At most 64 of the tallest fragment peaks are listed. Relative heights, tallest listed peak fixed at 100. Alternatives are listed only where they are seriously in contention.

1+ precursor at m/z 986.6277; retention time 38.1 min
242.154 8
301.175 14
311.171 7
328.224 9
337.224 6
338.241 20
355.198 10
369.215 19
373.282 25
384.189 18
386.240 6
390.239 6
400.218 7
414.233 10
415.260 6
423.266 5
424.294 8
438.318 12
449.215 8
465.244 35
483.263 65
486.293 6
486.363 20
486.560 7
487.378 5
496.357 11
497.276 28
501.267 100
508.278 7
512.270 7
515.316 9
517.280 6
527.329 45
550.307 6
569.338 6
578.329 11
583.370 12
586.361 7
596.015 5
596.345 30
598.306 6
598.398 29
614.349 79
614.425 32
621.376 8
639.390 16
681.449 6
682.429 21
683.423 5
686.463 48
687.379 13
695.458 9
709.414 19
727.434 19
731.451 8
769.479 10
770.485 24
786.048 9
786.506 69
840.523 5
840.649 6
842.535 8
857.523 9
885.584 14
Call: TVTAQILLK - 0.90 / KEKDLLIK - 0.05
The evidence is split between these peptides.
Formula: C45H83N11O13
Explained intensity: 48%
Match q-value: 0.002
Taxon: Homo sapiens
Observed mass: 985.620 Da
Labelled peaks for the leading candidate:
242.154 8 QI internal
301.175 14 n/a
311.171 7 n/a
328.224 9 n/a
337.224 6 n/a
338.241 20 n/a
355.198 10 b4-H2O
369.215 19 n/a
373.282 25 y3
384.189 18 n/a
386.240 6 n/a
390.239 6 n/a
400.218 7 VTAQ internal
414.233 10 TAQI internal
415.260 6 n/a
423.266 5 n/a
424.294 8 n/a
438.318 12 n/a
449.215 8 n/a
465.244 35 n/a
483.263 65 b5-H2O
486.293 6 n/a
486.363 20 y4
486.560 7 n/a
487.378 5 n/a
496.357 11 n/a
497.276 28 n/a
501.267 100 b5
508.278 7 n/a
512.270 7 n/a
515.316 9 n/a
517.280 6 n/a
527.329 45 n/a
550.307 6 n/a
569.338 6 n/a
578.329 11 n/a
583.370 12 n/a
586.361 7 a6
596.015 5 n/a
596.345 30 b6-H2O
598.306 6 n/a
598.398 29 n/a
614.349 79 b6
614.425 32 y5
621.376 8 n/a
639.390 16 n/a
681.449 6 n/a
682.429 21 n/a
683.423 5 n/a
686.463 48 n/a
687.379 13 n/a
695.458 9 n/a
709.414 19 b7-H2O
727.434 19 b7
731.451 8 n/a
769.479 10 y7-NH3
770.485 24 n/a
786.048 9 n/a
786.506 69 y7
840.523 5 b8
840.649 6 n/a
842.535 8 n/a
857.523 9 n/a
885.584 14 y8

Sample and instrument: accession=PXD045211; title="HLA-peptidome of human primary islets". The sample is from Homo sapiens. Conditions of this sample: material: pancreatic islets; clinical group: non-diabetic donor; treatment: none (untreated); extract: HLA class I-bound peptides (W6/32 immunoprecipitation). These peptides were analyzed without prior protease digestion. Spectra from timsTOF SCP.